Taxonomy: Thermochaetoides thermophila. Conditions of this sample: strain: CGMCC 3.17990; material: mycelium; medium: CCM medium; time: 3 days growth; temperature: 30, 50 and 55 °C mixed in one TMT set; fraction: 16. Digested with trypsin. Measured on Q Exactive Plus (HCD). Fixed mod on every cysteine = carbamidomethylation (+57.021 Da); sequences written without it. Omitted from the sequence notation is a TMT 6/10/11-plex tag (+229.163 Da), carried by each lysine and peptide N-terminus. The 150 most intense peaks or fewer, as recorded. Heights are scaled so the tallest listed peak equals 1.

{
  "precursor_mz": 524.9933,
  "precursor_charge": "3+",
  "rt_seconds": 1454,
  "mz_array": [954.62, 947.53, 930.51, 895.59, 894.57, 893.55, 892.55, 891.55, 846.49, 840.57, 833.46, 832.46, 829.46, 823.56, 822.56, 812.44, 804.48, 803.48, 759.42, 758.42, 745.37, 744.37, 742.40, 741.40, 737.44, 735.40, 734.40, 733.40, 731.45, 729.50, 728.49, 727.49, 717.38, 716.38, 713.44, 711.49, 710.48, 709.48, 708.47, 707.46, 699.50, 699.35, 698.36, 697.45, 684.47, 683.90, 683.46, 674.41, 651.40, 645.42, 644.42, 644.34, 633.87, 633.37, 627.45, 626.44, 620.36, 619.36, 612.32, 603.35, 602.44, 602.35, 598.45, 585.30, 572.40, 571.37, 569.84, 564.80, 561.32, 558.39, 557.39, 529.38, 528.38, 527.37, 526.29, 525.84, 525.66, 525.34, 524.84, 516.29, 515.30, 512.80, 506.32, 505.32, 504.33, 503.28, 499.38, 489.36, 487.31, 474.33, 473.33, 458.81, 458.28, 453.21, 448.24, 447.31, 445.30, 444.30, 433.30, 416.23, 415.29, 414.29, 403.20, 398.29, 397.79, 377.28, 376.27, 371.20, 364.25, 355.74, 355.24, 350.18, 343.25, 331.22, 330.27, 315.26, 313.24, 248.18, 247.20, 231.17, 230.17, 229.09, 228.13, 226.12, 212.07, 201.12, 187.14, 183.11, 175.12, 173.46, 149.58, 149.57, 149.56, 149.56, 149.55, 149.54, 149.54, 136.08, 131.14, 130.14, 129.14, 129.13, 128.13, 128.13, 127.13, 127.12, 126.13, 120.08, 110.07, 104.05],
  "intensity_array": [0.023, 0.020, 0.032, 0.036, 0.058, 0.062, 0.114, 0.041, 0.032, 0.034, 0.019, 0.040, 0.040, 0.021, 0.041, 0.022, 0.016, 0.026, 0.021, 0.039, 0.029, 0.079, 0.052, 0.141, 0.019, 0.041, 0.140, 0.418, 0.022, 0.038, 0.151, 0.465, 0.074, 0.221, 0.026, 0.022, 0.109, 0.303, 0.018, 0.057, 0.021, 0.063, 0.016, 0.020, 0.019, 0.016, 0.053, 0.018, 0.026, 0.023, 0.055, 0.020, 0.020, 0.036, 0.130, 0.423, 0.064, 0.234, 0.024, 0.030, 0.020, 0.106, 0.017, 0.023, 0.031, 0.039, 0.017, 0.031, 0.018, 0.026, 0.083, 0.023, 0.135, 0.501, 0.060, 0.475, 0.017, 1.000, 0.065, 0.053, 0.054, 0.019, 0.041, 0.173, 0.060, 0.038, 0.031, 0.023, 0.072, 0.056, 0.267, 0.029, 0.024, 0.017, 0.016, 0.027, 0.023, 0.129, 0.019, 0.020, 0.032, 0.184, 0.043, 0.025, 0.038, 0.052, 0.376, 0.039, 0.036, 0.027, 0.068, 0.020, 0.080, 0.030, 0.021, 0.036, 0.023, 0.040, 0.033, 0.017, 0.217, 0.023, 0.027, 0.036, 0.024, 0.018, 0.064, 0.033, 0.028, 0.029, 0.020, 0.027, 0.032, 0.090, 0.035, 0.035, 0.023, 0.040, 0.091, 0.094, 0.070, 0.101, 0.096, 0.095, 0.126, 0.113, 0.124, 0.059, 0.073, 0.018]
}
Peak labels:
* 376.27 = y1+ +K
* 505.32 = y2+ +E
* 619.36 = y3+ +N
* 733.40 = y4+ +N
* 846.49 = y5+ +I
* 947.53 = y6+ +T
* 343.25 = b1+ +L
* 414.29 = b2+ +A
* 527.37 = b3+ +I
* 626.44 = b4+ +V
* 727.49 = b5+ +T
* 840.57 = b6+ +I
* 954.62 = b7+ +N
* 487.31 = y2-H2O+
* 716.38 = y4-NH3+
* 829.46 = y5-NH3+
* 930.51 = y6-NH3+
* 709.48 = b5-H2O+
* 822.56 = b6-H2O+
* 315.26 = a1+
* 499.38 = a3+
* 598.45 = a4+
* 699.50 = a5+
* 183.11 = internal-VT-H2O
* 201.12 = internal-VT
* 228.13 = internal-IN
* 229.09 = internal-NN
* 230.17 = intact tag
* 126.13 = reporter ion
* 127.12 = reporter ion
* 127.13 = reporter ion
* 128.13 = reporter ion
* 128.13 = reporter ion
* 129.13 = reporter ion
* 129.14 = reporter ion
* 130.14 = reporter ion
* 131.14 = reporter ion
* 231.17 = intact tag iso1
* 377.28 = y1+ iso1
* 415.29 = b2+ iso1
* 506.32 = y2+ iso1
* 528.38 = b3+ iso1
* 529.38 = b3+ iso2
* 620.36 = y3+ iso1
* 627.45 = b4+ iso1
* 710.48 = b5-H2O+ iso1
* 711.49 = b5-H2O+ iso2
* 717.38 = y4-NH3+ iso1
* 728.49 = b5+ iso1
* 729.50 = b5+ iso2
* 734.40 = y4+ iso1
* 735.40 = y4+ iso2
* 823.56 = b6-H2O+ iso1
Possible peptides: {"LAIVTINNEK": "very strong"}
PTMs: only the fixed ones
Formula: C65[13C]8H127N15[15N]2O20
Precursor error: -4.6 ppm
Intensity explained: 53%
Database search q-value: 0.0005
Order not fixed by the main ion series: none